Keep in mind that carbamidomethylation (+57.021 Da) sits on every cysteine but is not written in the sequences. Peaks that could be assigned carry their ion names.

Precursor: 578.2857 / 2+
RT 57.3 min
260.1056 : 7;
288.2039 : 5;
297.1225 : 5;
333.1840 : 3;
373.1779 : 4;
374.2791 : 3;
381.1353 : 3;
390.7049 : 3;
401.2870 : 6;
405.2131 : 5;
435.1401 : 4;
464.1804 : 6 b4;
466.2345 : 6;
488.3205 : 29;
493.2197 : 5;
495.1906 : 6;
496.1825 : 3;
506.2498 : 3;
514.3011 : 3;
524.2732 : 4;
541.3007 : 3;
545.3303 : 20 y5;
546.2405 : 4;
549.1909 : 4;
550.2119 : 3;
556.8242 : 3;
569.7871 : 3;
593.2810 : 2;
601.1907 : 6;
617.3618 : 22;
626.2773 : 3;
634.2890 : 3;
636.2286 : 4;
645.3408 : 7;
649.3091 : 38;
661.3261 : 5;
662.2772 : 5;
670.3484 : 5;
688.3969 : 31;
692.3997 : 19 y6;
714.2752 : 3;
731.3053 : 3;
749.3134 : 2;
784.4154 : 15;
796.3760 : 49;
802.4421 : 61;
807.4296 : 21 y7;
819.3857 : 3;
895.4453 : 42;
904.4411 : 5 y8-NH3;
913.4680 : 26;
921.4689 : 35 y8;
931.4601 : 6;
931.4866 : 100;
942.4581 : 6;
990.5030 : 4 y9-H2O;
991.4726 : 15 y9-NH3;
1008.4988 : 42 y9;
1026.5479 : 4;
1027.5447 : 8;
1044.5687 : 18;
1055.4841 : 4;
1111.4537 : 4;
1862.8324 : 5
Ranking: {"FSNDFGDIIK": "99%"}
Calculated mass: 1154.5608 Da; Precursor error: -3.4 ppm; Bond coverage: 5 of 9; Precursor neutral mass: 1154.557 Da; Residues whose order the peaks leave open: G6-K10

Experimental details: Sample organism: Adineta vaga. Recorded for this sample: material: whole animal soluble protein extract. The digestion used trypsin. Spectra from timsTOF Pro.